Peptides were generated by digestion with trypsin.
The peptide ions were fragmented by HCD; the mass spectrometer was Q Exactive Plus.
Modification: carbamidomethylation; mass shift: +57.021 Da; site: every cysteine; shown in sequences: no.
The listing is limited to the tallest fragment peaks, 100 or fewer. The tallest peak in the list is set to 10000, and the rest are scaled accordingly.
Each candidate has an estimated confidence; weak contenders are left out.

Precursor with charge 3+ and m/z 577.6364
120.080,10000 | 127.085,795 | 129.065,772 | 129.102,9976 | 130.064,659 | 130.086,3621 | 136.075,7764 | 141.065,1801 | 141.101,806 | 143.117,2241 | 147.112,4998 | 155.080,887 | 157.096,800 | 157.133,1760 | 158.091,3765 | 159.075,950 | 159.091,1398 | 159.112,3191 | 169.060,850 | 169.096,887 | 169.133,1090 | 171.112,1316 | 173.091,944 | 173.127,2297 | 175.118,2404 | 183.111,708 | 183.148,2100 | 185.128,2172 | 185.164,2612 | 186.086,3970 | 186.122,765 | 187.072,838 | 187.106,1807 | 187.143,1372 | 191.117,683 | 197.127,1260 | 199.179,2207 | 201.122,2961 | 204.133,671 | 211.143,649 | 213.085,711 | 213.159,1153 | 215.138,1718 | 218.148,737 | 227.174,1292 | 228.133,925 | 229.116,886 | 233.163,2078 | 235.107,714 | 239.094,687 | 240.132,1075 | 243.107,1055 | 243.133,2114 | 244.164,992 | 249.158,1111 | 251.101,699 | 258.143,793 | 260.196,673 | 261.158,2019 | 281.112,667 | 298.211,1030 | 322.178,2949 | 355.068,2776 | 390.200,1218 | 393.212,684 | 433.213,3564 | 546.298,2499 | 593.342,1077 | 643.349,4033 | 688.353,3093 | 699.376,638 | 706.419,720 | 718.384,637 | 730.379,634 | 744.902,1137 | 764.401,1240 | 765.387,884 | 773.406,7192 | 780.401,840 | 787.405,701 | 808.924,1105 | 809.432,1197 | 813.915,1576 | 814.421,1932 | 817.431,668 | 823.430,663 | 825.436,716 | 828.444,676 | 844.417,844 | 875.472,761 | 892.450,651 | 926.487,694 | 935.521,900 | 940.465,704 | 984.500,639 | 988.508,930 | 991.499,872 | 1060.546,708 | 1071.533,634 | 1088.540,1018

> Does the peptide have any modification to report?
No, there is none to report.

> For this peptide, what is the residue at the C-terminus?
R (arginine).

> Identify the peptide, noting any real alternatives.
NAGILRDFGGSPIGNSR (prob. 99%)

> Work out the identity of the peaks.
imm. F at 120.080 | a2 at 158.091 | b2-NH3 at 169.060 | y1 at 175.118 | b2 at 186.086 | b3 at 243.107 | y6 2+ at 322.178 | y4 at 433.213 | y5 at 546.298 | y6 at 643.349 | y13 2+ at 688.353 | y7 at 730.379 | y14 2+ at 744.902 | y15-H2O 2+ at 764.401 | y15 2+ at 773.406 | y8 at 787.405 | y16 2+ at 808.924 | y16 2+ iso1 at 809.432 | y9 at 844.417 | b9-H2O at 926.487 | y10 at 991.499 | a11 at 1060.546 | b11 at 1088.540

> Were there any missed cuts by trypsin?
1 missed: after R6.